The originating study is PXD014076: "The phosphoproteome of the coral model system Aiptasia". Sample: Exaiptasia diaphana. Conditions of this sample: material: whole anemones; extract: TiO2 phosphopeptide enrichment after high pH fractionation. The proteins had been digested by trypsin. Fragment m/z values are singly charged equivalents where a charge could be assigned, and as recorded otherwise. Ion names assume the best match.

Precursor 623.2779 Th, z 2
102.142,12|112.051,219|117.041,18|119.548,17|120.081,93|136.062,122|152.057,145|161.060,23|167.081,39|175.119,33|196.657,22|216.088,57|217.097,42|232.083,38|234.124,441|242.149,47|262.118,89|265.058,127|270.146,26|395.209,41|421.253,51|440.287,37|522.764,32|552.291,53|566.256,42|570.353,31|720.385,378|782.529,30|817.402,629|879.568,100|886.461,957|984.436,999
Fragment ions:
* 984.436 = y8
* 886.461 = y8-H3PO4
* 234.124 = a2
* 720.385 = y6
* 265.058 = internal PS(ph)
* 120.081 = immonium F
* 262.118 = b2
* 552.291 = y4
* 421.253 = y3
* 566.256 = y9++
* 395.209 = y7-H3PO4++
* 175.119 = y1
What it could be:
1. NFPS(ph)PAMFVR (prob. 0.99)
Modifications: phosphorylation on S4
Molecular formula: C54H81N14O16PS
Cleavages seen: 6 of 9
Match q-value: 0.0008
Protein match: PDZ domain-containing protein (A0A913X8C2)
Location: 194-203
Protein's organism: Exaiptasia diaphana
Measured neutral mass: 1244.541 Da